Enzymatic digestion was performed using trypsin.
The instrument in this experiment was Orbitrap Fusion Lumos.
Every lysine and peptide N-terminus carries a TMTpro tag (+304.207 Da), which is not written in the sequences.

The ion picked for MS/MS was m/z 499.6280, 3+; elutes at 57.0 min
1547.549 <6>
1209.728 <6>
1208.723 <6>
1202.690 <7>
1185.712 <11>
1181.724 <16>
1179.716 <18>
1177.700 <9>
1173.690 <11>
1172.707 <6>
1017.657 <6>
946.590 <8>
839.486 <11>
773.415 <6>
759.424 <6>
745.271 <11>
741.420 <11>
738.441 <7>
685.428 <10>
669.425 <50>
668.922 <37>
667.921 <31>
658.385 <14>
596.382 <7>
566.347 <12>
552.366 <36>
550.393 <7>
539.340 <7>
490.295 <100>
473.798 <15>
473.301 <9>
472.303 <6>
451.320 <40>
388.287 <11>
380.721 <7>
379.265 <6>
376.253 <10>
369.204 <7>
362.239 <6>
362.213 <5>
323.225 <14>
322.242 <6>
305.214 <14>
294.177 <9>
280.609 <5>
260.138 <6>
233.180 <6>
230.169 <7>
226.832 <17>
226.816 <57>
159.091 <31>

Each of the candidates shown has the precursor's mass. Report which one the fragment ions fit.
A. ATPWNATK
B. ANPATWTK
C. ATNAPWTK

The answer is ANPATWTK, option B.

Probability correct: 0.99
Fragment ions:
451.320	y1 +K
552.366	y2 +T
738.441	y3 +W
839.486	y4 +T
376.253	b1 +A
490.295	b2 +N
658.385	b4 +PA
759.424	b5 +T
741.420	b5-H2O
159.091	Imm-W
305.214	intact tag